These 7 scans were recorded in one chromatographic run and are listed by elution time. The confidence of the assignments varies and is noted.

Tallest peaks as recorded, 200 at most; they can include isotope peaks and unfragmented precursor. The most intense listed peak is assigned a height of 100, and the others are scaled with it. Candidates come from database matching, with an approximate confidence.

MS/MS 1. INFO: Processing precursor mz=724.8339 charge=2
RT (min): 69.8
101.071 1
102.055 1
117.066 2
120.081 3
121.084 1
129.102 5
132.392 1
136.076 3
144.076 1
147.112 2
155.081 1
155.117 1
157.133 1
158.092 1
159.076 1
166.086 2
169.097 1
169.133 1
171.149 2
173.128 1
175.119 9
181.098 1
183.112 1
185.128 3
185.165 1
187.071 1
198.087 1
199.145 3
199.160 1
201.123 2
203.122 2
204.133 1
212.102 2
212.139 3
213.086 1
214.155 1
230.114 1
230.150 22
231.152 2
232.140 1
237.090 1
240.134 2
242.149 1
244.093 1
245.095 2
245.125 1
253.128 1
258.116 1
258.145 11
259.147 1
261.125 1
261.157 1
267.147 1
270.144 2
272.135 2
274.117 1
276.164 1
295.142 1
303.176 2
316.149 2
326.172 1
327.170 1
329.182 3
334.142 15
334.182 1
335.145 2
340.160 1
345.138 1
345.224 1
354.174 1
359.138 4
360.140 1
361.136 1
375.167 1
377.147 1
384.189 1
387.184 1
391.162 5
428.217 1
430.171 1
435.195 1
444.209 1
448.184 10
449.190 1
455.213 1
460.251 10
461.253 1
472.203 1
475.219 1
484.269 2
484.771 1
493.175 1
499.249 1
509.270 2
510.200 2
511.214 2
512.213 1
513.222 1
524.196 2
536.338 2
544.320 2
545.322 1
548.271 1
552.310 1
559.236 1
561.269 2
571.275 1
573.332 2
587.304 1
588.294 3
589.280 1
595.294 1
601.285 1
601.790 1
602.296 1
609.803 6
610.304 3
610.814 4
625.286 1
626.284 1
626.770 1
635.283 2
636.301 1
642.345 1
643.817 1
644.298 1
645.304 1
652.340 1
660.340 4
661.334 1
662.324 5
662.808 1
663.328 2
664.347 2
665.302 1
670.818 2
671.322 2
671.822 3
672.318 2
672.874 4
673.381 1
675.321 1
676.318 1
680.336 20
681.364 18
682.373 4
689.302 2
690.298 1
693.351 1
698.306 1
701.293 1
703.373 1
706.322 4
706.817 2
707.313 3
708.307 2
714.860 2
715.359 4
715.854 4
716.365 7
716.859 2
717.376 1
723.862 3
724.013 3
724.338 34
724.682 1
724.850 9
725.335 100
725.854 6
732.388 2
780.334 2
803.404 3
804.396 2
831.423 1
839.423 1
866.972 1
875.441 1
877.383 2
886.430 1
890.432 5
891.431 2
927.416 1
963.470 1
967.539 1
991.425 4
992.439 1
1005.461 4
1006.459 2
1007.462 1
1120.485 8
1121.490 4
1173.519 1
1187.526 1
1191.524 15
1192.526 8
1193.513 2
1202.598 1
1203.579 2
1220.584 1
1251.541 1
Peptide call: [Carbamidomethyl]-SLADDSSGDQLQR
Confidence: fair, 65%
Marked peaks: immonium Q = 101.071, a1 = 117.066, y1-17 = 158.092, y1 = 175.119, a2 = 230.150, a2 iso1 = 231.152, b2-18 = 240.134, b2 = 258.145, b2 iso1 = 259.147, y2 = 303.176, b3 = 329.182, b4 = 444.209, y4 = 544.320, y4 iso1 = 545.322, b5 = 559.236, y12-17^2+ = 644.298, y6 = 716.365, y7 = 803.404, y8 = 890.432, y8 iso1 = 891.431, y9 = 1005.461, y9 iso1 = 1006.459, y9 iso2 = 1007.462, y10 = 1120.485, y10 iso1 = 1121.490, y11-18 = 1173.519, y11 = 1191.524, y11 iso1 = 1192.526

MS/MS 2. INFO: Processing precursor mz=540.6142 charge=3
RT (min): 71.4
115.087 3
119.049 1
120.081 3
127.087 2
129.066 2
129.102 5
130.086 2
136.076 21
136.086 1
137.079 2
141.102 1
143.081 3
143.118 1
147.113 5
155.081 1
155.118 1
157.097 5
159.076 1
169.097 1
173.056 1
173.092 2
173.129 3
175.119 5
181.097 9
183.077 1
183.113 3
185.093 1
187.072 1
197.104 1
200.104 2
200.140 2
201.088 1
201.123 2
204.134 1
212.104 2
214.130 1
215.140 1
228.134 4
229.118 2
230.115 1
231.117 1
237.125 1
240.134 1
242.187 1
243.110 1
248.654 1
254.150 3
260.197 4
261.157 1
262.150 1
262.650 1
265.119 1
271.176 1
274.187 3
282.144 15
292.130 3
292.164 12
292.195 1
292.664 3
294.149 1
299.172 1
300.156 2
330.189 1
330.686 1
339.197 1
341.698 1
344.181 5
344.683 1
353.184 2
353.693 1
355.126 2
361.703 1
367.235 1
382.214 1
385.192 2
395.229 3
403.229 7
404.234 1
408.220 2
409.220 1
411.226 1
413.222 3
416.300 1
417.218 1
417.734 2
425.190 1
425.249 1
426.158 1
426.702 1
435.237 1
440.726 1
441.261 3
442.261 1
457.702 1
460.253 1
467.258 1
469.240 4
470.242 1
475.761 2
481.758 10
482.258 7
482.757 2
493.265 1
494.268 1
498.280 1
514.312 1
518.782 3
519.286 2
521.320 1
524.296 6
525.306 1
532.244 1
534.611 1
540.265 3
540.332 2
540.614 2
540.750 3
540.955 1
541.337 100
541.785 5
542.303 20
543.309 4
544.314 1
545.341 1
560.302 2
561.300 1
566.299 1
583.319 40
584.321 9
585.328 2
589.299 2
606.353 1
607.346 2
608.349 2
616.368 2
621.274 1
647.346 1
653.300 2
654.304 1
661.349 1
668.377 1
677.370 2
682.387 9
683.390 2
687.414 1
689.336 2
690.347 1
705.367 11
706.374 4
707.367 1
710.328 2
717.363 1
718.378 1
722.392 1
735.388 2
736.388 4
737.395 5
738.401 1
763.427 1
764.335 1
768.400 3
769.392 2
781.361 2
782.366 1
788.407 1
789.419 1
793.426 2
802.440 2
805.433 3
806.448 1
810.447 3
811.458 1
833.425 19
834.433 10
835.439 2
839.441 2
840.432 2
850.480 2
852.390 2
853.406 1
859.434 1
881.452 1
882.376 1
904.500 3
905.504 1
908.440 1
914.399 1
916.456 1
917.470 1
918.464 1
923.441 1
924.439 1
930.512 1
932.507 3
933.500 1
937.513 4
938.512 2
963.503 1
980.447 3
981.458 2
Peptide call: RQQFEQDAAEIKR at M+1
Confidence: fair, 65%
Marked peaks: immonium F = 120.081, y1 = 175.119, y3-17^2+ = 200.140, b3 = 413.222, y3 = 416.300, precursor-17^3+ = 534.611, y4 = 545.341, y6 = 687.414, b5 = 689.336, y7 = 802.440

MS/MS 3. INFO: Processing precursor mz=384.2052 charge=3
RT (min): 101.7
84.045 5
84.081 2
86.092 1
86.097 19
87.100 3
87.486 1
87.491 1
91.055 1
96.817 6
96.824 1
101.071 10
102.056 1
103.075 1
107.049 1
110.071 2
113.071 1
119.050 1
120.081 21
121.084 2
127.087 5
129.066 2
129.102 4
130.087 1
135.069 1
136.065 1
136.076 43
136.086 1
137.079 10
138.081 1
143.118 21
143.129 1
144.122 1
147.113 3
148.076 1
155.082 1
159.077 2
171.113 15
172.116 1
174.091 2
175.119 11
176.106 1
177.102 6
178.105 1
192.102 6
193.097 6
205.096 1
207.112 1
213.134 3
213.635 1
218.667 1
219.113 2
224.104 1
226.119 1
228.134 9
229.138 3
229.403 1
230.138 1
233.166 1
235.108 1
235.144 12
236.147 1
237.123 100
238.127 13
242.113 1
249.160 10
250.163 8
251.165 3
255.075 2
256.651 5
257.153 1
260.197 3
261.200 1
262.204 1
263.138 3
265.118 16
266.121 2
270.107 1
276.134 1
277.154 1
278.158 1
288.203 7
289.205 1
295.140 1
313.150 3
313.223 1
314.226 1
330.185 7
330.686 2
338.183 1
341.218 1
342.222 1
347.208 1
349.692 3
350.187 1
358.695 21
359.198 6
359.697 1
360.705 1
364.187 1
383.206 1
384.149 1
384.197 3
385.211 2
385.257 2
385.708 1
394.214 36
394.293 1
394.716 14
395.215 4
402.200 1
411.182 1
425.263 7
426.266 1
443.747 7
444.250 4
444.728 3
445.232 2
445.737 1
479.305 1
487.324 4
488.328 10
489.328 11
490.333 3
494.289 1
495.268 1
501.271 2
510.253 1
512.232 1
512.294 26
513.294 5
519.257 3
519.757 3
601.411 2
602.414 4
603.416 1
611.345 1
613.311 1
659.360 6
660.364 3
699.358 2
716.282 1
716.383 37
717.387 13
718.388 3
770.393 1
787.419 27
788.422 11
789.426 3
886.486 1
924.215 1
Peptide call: TYVAGFSHLR
Confidence: firm, 99%
Theoretical neutral mass: 1149.5931 Da; Error: +0.6 ppm; Intensity explained: 78%; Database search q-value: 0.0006
Marked peaks: immonium L/I = 86.097, immonium L/I iso1 = 87.100, internal-AG-28 = 101.071, immonium H = 110.071, immonium F = 120.081, immonium F iso1 = 121.084, internal-AG = 129.066, immonium Y = 136.076, immonium Y iso1 = 137.079, immonium Y iso2 = 138.081, internal-VA-28 = 143.118, internal-VA-28 iso1 = 144.122, internal-VA = 171.113, internal-VA iso1 = 172.116, y1 = 175.119, internal-GF-28 = 177.102, internal-GF-28 iso1 = 178.105, internal-GF = 205.096, internal-FS-28 = 207.112, y3^2+ = 213.134, y3^2+ iso1 = 213.635, internal-VAG = 228.134, internal-VAG iso1 = 229.138, internal-FS = 235.108, internal-YV-28 = 235.144, internal-YV-28 iso1 = 236.147, a2 = 237.123, a2 iso1 = 238.127, y4^2+ = 256.651, y4^2+ iso1 = 257.153, internal-YV = 263.138, b2 = 265.118, b2 iso1 = 266.121, internal-AGF = 276.134, y2 = 288.203, y2 iso1 = 289.205, y5^2+ = 330.185, y5^2+ iso1 = 330.686, internal-SHL = 338.183, y6-18^2+ = 349.692, y6^2+ = 358.695, y6^2+ iso1 = 359.198, y6^2+ iso2 = 359.697, b3 = 364.187, y7^2+ = 394.214, y7^2+ iso1 = 394.716, y7^2+ iso2 = 395.215, y3 = 425.263, y3 iso1 = 426.266, y8^2+ = 443.747, y8^2+ iso1 = 444.250, y4-17 = 495.268, y4 = 512.294, y4 iso1 = 513.294, y5 = 659.360, y5 iso1 = 660.364, y6-17 = 699.358, y6 = 716.383, y6 iso1 = 717.387, y6 iso2 = 718.388, y7-17 = 770.393, y7 = 787.419, y7 iso1 = 788.422, y7 iso2 = 789.426, y8 = 886.486

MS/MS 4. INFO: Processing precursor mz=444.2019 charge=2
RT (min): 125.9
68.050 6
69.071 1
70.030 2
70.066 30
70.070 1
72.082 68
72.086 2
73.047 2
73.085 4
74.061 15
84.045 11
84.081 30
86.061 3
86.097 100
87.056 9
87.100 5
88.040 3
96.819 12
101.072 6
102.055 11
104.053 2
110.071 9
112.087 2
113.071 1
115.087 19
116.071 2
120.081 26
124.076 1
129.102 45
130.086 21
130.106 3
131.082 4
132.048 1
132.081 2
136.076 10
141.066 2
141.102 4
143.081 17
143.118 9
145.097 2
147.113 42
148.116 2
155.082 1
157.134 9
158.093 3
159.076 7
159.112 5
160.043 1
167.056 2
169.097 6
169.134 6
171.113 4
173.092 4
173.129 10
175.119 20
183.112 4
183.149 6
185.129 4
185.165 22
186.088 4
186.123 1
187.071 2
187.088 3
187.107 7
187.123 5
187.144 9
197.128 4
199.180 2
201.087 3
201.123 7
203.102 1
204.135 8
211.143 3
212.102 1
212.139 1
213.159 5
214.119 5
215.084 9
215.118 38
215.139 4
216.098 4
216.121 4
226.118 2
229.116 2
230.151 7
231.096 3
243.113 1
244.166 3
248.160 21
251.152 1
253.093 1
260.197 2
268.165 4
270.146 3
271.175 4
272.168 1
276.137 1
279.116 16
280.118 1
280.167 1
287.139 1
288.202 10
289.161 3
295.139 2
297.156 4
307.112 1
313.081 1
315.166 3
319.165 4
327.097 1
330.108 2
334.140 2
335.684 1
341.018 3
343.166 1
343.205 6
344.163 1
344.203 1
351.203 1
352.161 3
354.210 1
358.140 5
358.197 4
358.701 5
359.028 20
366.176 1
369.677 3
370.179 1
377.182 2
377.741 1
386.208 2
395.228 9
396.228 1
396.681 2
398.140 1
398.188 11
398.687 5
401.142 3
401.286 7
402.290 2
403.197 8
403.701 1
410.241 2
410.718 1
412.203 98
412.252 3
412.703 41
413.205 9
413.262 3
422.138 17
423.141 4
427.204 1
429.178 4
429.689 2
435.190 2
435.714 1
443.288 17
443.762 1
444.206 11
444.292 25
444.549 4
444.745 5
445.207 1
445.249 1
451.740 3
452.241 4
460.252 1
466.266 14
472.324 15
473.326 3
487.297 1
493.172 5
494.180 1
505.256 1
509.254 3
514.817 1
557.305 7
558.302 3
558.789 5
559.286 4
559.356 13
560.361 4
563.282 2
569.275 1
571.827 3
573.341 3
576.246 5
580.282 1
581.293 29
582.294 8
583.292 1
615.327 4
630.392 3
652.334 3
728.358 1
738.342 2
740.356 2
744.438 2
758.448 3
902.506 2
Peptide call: [Formyl]-MFDAFTK
Confidence: good, 90%
Theoretical neutral mass: 886.3895 Da; Error: -0.3 ppm; Intensity explained: 23%; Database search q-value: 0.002
Marked peaks: immonium T = 74.061, immonium K-17 = 84.081, immonium D = 88.040, immonium M = 104.053, immonium F = 120.081, y1-18 = 129.102, y1-17 = 130.086, y1-18 iso1 = 130.106, a1 = 132.048, y1 = 147.113, y1 iso1 = 148.116, b1 = 160.043, y2-18 = 230.151, y2 = 248.160, a2 = 279.116, a2 iso1 = 280.118, b2 = 307.112, y3 = 395.228, y3 iso1 = 396.228, b3 = 422.138, b3 iso1 = 423.141, y4 = 466.266, b4 = 493.172, b4 iso1 = 494.180, y5-18 = 563.282, y5 = 581.293, y5 iso1 = 582.294, y5 iso2 = 583.292, y6 = 728.358

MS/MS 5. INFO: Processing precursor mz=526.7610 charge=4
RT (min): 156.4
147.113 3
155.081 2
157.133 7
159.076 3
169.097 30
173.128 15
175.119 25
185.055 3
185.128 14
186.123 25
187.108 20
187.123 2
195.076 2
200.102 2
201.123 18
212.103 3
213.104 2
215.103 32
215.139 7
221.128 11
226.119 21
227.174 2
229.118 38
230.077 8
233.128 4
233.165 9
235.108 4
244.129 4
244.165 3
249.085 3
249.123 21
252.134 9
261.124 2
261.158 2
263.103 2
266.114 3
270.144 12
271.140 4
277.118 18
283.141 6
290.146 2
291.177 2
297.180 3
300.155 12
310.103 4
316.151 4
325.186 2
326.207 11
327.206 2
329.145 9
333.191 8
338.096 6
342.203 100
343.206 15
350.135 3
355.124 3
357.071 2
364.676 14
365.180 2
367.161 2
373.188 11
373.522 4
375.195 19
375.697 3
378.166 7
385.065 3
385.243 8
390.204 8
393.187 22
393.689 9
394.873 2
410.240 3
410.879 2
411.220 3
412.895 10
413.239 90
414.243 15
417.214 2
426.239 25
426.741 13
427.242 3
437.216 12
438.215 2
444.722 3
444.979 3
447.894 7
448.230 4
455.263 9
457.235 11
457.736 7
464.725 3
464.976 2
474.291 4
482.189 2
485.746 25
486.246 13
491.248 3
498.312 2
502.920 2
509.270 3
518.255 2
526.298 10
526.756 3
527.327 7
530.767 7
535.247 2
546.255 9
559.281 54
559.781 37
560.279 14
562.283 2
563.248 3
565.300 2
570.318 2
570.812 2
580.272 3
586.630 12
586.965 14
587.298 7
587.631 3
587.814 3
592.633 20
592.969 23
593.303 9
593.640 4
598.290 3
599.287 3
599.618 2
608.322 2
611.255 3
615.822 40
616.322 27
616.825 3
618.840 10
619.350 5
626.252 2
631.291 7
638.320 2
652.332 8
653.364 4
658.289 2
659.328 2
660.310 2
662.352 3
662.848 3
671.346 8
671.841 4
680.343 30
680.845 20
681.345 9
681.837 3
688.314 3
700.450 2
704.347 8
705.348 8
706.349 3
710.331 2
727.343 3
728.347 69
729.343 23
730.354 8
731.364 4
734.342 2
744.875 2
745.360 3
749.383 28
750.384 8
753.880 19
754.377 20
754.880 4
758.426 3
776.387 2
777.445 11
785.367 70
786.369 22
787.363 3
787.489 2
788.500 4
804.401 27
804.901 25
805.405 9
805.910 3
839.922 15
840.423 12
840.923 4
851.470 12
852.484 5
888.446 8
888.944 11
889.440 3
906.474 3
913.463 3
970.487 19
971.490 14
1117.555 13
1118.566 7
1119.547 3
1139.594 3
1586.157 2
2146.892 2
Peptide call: VDNPATFELFGKPGH[Carbamidomethyl]FDR
Confidence: fair, 70%
Marked peaks: y1 = 175.119, a2 = 187.108, b2 = 215.103, internal-PAT-18 = 252.134, internal-PAT = 270.144, internal-NPA = 283.141, y2 = 290.146, y4^2+ = 316.151, b3 = 329.145, internal-FGK = 333.191, y9^3+ = 373.188, y9^3+ iso1 = 373.522, internal-TFE = 378.166, internal-FEL = 390.204, y6^2+ = 393.187, y6^2+ iso1 = 393.689, internal-PATF = 417.214, y3 = 437.216, y3 iso1 = 438.215, y7^2+ = 457.235, y7^2+ iso1 = 457.736, y8^2+ = 485.746, y8^2+ iso1 = 486.246, internal-TFEL = 491.248, y12^3+ = 502.920, internal-PATFE = 546.255, y9^2+ = 559.281, y9^2+ iso1 = 559.781, y9^2+ iso2 = 560.279, b6-18 = 580.272, y15^3+ = 592.633, y15^3+ iso1 = 592.969, y15^3+ iso2 = 593.303, y15^3+ iso3 = 593.640, internal-PGH[Carbamidomethyl]FD = 611.255, y10^2+ = 615.822, y10^2+ iso1 = 616.322, y10^2+ iso2 = 616.825, y4 = 631.291, y11^2+ = 680.343, y11^2+ iso1 = 680.845, y11^2+ iso2 = 681.345, y5 = 688.314, b7-18 = 727.343, y12-18^2+ = 744.875, y12^2+ = 753.880, y12^2+ iso1 = 754.377, y12^2+ iso2 = 754.880, y6 = 785.367, y6 iso1 = 786.369, y13^2+ = 804.401, y13^2+ iso1 = 804.901, y13^2+ iso2 = 805.405, y13^2+ iso3 = 805.910, y14^2+ = 839.922, y14^2+ iso1 = 840.423, y14^2+ iso2 = 840.923, y15^2+ = 888.446, y15^2+ iso1 = 888.944, y15^2+ iso2 = 889.440, y7 = 913.463, y8 = 970.487, y8 iso1 = 971.490, y9 = 1117.555, y9 iso1 = 1118.566

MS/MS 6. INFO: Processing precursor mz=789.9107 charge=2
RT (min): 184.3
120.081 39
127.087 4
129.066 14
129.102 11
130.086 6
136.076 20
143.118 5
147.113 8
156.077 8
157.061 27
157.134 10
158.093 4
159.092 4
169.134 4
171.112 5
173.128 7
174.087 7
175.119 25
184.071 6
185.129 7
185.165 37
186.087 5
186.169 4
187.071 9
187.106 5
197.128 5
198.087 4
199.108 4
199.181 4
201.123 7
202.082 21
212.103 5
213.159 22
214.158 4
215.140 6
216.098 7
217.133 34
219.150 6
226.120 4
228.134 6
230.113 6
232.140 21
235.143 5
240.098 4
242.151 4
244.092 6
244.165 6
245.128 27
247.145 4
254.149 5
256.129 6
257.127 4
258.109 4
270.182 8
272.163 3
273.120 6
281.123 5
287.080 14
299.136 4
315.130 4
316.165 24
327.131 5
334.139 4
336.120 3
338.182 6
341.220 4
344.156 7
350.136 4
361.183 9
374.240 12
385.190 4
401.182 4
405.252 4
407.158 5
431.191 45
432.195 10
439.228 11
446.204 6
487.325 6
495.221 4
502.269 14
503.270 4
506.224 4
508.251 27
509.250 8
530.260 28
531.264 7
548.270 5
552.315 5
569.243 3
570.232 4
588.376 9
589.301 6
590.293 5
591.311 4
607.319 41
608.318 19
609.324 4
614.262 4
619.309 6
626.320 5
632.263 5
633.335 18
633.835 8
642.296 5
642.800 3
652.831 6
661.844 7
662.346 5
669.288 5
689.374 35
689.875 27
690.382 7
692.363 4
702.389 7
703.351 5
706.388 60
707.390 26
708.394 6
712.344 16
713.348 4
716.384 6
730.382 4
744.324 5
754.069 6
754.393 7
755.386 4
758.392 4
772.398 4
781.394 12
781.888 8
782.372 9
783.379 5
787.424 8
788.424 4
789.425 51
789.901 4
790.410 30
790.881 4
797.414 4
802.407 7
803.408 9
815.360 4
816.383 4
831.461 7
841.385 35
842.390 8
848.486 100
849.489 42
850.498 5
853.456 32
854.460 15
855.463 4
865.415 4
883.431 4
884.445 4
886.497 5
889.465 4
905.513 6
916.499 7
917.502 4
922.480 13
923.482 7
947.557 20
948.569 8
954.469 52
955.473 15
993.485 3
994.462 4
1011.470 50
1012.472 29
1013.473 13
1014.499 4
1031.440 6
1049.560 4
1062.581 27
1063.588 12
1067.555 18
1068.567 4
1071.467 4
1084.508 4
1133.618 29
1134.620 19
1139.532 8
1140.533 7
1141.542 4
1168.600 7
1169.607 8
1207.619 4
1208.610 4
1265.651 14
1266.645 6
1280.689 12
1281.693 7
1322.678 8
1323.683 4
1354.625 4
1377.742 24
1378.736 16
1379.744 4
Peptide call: [Carbamidomethyl]-GSPFADVPYTINLK
Confidence: fair, 70%
Marked peaks: immonium F = 120.081, y1-18 = 129.102, y1-17 = 130.086, immonium Y = 136.076, y1 = 147.113, a2 = 174.087, b2-18 = 184.071, b2 = 202.082, b3-18 = 281.123, b3 = 299.136, internal-PFA = 316.165, internal-FAD = 334.139, internal-INL = 341.220, y3 = 374.240, internal-PFAD = 431.191, internal-PFAD iso1 = 432.195, b4 = 446.204, y4 = 487.325, internal-PFADV = 530.260, internal-PFADV iso1 = 531.264, y5 = 588.376, internal-PYTIN = 589.301, b6-18 = 614.262, b6 = 632.263, y12^2+ = 689.374, y12^2+ iso1 = 689.875, y12^2+ iso2 = 690.382, precursor-17^2+ = 781.394, y7-17 = 831.461, y7 = 848.486, y7 iso1 = 849.489, y7 iso2 = 850.498, y8 = 947.557, y8 iso1 = 948.569, y9 = 1062.581, y9 iso1 = 1063.588, y10 = 1133.618, y10 iso1 = 1134.620, y11 = 1280.689, y11 iso1 = 1281.693, y12 = 1377.742, y12 iso1 = 1378.736, y12 iso2 = 1379.744

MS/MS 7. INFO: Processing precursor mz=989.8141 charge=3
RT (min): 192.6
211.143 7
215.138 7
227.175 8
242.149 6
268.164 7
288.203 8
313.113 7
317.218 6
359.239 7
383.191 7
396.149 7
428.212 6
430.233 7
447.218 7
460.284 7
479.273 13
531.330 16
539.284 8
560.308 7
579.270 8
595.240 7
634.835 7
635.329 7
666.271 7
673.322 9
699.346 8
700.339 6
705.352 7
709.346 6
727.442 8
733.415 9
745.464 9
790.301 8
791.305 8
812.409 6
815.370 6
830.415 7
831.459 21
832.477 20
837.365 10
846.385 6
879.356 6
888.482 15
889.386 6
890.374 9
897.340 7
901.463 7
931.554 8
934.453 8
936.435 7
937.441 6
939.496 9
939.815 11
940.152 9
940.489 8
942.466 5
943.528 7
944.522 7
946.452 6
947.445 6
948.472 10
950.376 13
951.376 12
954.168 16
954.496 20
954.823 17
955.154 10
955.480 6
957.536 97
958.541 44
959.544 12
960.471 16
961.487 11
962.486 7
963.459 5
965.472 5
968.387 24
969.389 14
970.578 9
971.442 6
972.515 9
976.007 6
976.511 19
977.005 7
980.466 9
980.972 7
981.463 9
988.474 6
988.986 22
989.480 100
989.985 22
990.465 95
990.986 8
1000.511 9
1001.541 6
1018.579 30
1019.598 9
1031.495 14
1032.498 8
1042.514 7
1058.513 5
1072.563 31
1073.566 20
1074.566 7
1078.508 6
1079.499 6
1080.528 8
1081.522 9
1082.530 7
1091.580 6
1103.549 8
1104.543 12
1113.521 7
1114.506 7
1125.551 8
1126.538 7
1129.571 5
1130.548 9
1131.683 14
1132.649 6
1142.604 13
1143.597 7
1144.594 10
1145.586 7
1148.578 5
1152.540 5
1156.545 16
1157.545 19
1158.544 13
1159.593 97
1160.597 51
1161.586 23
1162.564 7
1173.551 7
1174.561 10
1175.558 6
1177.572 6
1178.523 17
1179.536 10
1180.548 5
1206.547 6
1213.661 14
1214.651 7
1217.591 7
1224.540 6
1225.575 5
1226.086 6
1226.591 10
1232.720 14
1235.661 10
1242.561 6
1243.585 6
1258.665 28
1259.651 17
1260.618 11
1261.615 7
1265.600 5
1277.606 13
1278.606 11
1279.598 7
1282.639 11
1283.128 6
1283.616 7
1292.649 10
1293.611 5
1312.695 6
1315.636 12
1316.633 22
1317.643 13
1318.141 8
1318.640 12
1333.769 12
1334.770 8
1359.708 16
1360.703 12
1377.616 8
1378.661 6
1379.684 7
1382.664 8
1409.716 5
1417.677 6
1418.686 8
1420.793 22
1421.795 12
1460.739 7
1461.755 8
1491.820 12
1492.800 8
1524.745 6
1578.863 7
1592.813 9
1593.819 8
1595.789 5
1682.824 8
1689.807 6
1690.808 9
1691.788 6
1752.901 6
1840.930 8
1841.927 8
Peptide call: MMGFQASGSAPLVNDTTVSDPDTIATAIR at M+1
Confidence: tentative, 45%
Other contenders: MMGFQASGSAPLVN[Deamidated]DTTVSDPDTIATAIR (tentative, 40%)
Marked peaks, assuming the first: y2 = 288.203, y3 = 359.239, y4 = 460.284, y9^2+ = 479.273, y5 = 531.330, internal-PLVND = 539.284, b5 = 595.240, b6 = 666.271, y7-18 = 727.442, y7 = 745.464, b9-18 = 879.356, b10-18 = 950.376, b10-18 iso1 = 951.376, y9 = 957.536, y9 iso1 = 958.541, y9 iso2 = 959.544, b10 = 968.387, b10 iso1 = 969.389, precursor^3+ = 989.480, y10 = 1072.563, y10 iso1 = 1073.566, y10 iso2 = 1074.566, y11 = 1159.593, y11 iso1 = 1160.597, y24-18^2+ = 1177.572, b12 = 1178.523, b12 iso1 = 1179.536, b12 iso2 = 1180.548, y12 = 1258.665, b13 = 1277.606, b13 iso1 = 1278.606, b13 iso2 = 1279.598, y26-17^2+ = 1315.636, y13 = 1359.708, y13 iso1 = 1360.703, y14 = 1460.739, y14 iso1 = 1461.755, y16 = 1689.807, y16 iso1 = 1690.808

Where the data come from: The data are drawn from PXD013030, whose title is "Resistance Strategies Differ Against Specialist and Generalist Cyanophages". Sample conditions: organism: Synechococcus; treatment: uninfected. Proteolysis was carried out with trypsin. Acquired on Q Exactive with HCD.